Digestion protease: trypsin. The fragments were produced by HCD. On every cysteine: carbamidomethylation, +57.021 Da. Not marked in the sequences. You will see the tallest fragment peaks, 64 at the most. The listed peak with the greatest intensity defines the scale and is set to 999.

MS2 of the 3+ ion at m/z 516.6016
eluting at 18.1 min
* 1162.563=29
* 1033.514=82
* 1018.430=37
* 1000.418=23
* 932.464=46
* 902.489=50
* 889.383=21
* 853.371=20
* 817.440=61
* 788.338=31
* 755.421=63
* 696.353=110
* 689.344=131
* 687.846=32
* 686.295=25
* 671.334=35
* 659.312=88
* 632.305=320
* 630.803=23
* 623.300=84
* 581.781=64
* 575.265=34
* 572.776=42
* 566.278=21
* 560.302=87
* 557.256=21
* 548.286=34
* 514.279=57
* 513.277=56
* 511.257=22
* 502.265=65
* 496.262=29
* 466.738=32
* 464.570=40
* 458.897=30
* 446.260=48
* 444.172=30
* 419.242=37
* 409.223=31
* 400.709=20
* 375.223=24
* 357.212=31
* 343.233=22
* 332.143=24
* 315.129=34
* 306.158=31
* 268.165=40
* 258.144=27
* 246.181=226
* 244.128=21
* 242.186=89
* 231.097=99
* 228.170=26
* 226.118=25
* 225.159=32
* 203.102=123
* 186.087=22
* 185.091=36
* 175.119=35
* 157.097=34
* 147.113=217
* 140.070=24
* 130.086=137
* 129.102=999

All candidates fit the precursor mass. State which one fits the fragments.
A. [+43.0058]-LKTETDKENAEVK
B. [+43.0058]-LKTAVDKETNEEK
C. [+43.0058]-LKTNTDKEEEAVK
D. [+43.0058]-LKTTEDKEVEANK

Select A ([+43.0058]-LKTETDKENAEVK). Matched b and y ion counts: 17 for A, 7 for B, 8 for C and 12 for D.

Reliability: near certain, 99%
Assigned peaks: 129.102 (a1), 130.086 (y1-NH3), 147.113 (y1), 157.097 (b1), 186.087 (internal NA), 203.102 (internal TE-CO), 228.170 (y2-H2O), 231.097 (internal TE), 244.128 (internal DK), 246.181 (y2), 258.144 (b4(2+)), 268.165 (b2-NH3), 315.129 (internal ENA), 332.143 (internal TET), 357.212 (y3-H2O), 375.223 (y3), 400.709 (y7-NH3(2+)), 409.223 (y7(2+)), 444.172 (internal ENAE), 446.260 (y4), 464.570 (y12(3+)), 466.738 (y8(2+)), 560.302 (y5), 572.776 (y10-H2O(2+)), 581.781 (y10(2+)), 623.300 (y11-H2O(2+)), 632.305 (y11(2+)), 671.334 (y6-H2O), 687.846 (y12-NH3(2+)), 689.344 (y6), 696.353 (y12(2+)), 817.440 (y7), 932.464 (y8), 1033.514 (y9), 1162.563 (y10)